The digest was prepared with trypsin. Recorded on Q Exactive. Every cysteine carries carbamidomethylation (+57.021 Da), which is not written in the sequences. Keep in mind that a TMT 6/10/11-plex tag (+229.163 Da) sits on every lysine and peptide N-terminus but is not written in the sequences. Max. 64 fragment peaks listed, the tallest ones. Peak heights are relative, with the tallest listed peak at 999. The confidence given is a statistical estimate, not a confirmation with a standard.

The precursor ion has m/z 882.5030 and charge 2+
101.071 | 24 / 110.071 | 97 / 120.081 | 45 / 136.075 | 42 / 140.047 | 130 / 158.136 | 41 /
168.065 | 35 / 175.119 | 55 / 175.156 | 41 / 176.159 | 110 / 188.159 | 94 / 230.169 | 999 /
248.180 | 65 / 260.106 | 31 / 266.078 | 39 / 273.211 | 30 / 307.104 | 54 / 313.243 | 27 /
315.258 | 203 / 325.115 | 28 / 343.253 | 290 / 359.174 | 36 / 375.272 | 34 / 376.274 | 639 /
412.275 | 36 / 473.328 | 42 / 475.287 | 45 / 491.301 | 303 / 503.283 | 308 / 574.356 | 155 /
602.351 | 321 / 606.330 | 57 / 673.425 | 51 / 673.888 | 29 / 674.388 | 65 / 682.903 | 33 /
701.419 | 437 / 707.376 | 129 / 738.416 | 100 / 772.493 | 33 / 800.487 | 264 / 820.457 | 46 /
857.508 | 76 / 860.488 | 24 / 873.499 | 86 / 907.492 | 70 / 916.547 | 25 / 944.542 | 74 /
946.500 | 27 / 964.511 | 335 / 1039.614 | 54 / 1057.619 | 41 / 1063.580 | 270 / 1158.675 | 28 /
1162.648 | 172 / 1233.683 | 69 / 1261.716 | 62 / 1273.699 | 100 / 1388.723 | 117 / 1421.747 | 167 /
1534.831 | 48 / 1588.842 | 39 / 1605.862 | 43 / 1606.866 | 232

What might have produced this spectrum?
#1 ICVVVGSITDDK	confident

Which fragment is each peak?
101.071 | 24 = unknown / 110.071 | 97 = unknown / 120.081 | 45 = unknown / 136.075 | 42 = unknown / 140.047 | 130 = unknown / 158.136 | 41 = unknown /
168.065 | 35 = unknown / 175.119 | 55 = unknown / 175.156 | 41 = unknown / 176.159 | 110 = unknown / 188.159 | 94 = unknown / 230.169 | 999 = whole tag /
248.180 | 65 = unknown / 260.106 | 31 = CV internal / 266.078 | 39 = unknown / 273.211 | 30 = unknown / 307.104 | 54 = unknown / 313.243 | 27 = unknown /
315.258 | 203 = a1 / 325.115 | 28 = unknown / 343.253 | 290 = b1 / 359.174 | 36 = CVV internal / 375.272 | 34 = unknown / 376.274 | 639 = y1 /
412.275 | 36 = unknown / 473.328 | 42 = unknown / 475.287 | 45 = a2 / 491.301 | 303 = y2 / 503.283 | 308 = b2 / 574.356 | 155 = a3 /
602.351 | 321 = b3 / 606.330 | 57 = y3 / 673.425 | 51 = a4 / 673.888 | 29 = unknown / 674.388 | 65 = unknown / 682.903 | 33 = unknown /
701.419 | 437 = b4 / 707.376 | 129 = y4 / 738.416 | 100 = unknown / 772.493 | 33 = a5 / 800.487 | 264 = b5 / 820.457 | 46 = y5 /
857.508 | 76 = b6 / 860.488 | 24 = unknown / 873.499 | 86 = precursor-H2O++ / 907.492 | 70 = y6 / 916.547 | 25 = a7 / 944.542 | 74 = b7 /
946.500 | 27 = y7-H2O / 964.511 | 335 = y7 / 1039.614 | 54 = b8-H2O / 1057.619 | 41 = b8 / 1063.580 | 270 = y8 / 1158.675 | 28 = b9 /
1162.648 | 172 = y9 / 1233.683 | 69 = unknown / 1261.716 | 62 = y10 / 1273.699 | 100 = b10 / 1388.723 | 117 = b11 / 1421.747 | 167 = y11 /
1534.831 | 48 = unknown / 1588.842 | 39 = unknown / 1605.862 | 43 = unknown / 1606.866 | 232 = unknown

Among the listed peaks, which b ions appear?
b1, b2, b3, b4, b5, b6, b7, b8, b9, b10 and b11.

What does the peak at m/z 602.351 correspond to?
What appears at m/z 602.351 is b3, namely the first 3 residues (ICV), charge 1+.

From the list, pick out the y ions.
y1, y2, y3, y4, y5, y6, y7, y8, y9, y10 and y11.

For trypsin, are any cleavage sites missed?
No missed cleavages.